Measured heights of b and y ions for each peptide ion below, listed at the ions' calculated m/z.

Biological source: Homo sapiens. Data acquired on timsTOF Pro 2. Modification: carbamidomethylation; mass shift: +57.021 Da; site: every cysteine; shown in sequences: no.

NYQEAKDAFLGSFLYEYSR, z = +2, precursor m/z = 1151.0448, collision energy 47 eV
406.172=641 b3
535.215=999 b4
554.257=641 y4
606.252=765 b5
849.374=148 b7
1064.505=493 y8
1121.526=259 y9
1180.563=259 b10
1234.610=617 y10
1452.716=284 y12
1584.769=481 b14

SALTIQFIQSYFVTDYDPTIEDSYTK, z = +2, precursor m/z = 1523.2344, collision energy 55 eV
742.325=619 y6
761.419=285 b7
1002.562=547 b9
1053.510=523 y9
1168.537=262 y10
1498.794=238 b13
1547.675=999 y13
1646.743=785 y14

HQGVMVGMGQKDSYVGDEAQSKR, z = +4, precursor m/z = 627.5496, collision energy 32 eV
266.125=646 b2
303.214=823 y2
355.176=411 b7 2+
390.246=735 y3
417.209=735 y7 2+
422.215=632 b4
445.720=720 y8 2+
495.254=162 y9 2+
513.236=191 b10 2+
518.305=353 y4
553.255=588 b5
577.284=999 b11 2+
589.342=367 y5
634.797=353 b12 2+
652.324=382 b6
678.313=676 b13 2+
709.345=793 b7
718.384=147 y6
759.845=646 b14 2+
833.411=646 y7
834.403=705 y15 2+
890.433=411 y8
897.407=573 b9
928.434=294 y17 2+
989.501=367 y9
1025.466=426 b10
1239.596=749 y11
1355.620=162 b13
1482.718=720 y13

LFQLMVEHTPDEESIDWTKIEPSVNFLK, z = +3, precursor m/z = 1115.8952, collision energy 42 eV
389.218=425 b3
407.265=149 y3
521.308=264 y4
633.343=436 b5
804.461=425 y7
942.938=459 b16 2+
1099.560=436 b9
1124.063=253 y19 2+
1150.549=517 b19 2+
1174.683=999 y10
1271.612=149 b21 2+
1357.171=115 y23 2+
1363.655=253 b23 2+
1413.189=482 b24 2+
1422.692=299 y24 2+

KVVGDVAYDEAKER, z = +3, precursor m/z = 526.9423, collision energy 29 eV
432.257=390 y3
491.235=576 y8 2+
499.287=948 b5
503.294=525 y4
598.283=965 y10 2+
598.356=965 b6
632.336=914 y5
669.393=356 b7
676.328=999 y12 2+
747.363=779 y6
910.427=593 y7
1080.532=390 y9
1252.580=169 y11